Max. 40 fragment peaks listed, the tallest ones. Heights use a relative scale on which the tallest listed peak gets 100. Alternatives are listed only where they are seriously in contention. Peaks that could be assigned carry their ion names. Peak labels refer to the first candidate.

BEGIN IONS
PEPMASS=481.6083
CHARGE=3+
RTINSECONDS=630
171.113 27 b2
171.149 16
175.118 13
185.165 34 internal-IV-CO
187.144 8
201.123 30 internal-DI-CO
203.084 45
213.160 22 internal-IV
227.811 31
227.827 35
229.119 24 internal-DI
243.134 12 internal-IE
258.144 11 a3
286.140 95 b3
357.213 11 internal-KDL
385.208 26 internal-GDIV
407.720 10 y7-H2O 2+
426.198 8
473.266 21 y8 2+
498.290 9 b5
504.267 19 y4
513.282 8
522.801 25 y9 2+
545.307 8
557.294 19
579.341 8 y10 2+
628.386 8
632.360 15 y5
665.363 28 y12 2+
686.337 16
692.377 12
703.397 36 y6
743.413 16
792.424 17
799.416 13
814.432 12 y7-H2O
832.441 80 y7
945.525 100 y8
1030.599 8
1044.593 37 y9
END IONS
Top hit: LGDIVIEAKDLEK (99%)
Theoretical neutral mass: 1441.8028 Da
Error: +0.2 ppm
Intensity explained: 71%
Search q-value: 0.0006

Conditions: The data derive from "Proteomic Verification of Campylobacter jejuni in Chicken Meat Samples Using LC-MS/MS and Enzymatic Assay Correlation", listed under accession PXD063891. Conditions of this sample: material: bacterial colonies isolated from retail chicken meat; medium: selective agar, microaerobic, 37 °C; extract: whole-cell lysate, in-gel trypsin digest. Proteolysis was carried out with trypsin. The measurements were made on Orbitrap Exploris 240.